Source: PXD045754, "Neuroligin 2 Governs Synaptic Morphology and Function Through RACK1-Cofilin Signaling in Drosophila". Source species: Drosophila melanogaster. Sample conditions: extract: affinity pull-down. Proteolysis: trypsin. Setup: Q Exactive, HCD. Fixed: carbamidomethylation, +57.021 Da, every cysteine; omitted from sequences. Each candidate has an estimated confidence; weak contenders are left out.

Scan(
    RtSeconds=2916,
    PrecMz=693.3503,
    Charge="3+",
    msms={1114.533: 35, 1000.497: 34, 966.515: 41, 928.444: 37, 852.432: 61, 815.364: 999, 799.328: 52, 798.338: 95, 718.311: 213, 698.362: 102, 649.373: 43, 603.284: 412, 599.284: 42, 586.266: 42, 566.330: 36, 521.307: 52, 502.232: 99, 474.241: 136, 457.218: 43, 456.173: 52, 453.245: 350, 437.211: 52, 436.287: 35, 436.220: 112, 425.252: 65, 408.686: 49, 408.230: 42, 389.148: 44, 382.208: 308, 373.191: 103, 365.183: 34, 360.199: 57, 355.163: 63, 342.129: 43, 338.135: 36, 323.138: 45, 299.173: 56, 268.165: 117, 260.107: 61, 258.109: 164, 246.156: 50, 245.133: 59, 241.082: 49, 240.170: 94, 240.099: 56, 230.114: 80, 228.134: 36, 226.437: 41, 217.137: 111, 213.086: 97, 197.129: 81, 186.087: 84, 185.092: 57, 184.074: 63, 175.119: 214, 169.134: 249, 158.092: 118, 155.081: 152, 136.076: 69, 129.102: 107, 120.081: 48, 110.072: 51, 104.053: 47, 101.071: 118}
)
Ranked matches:
  LMQEPVPGINAIPDENNAR (confidence 0.99)
PTMs: none | Molecular formula: C88H144N26O30S | Monoisotopic mass: 2077.0262 Da | Matched intensity: 81% | Observed mass: 2077.029 Da
Peak assignments: Q immonium (101.071), M immonium (104.053), int PG (155.081), y1-NH3 (158.092), int PV-CO (169.134), y1 (175.119), int PD-CO (185.092), int NA (186.087), int PV (197.129), int PD (213.086), a2 (217.137), int IN (228.134), int QE-CO (230.114), int QE-H2O (240.099), b2 (245.133), y2 (246.156), int QE (258.109), int MQ (260.107), int PGI (268.165), int INA (299.173), int PDE (342.129), int QEP (355.163), y3 (360.199), b3 (373.191), int PGIN (382.208), int MQE (389.148), int PGINA (453.245), int PDEN (456.173), y4-NH3 (457.218), y4 (474.241), b4 (502.232), int PGINAI (566.330), y5-NH3 (586.266), b5 (599.284), y5 (603.284), b6 (698.362), y6 (718.311), y7-NH3 (798.338), y7 (815.364), b8 (852.432), y8 (928.444)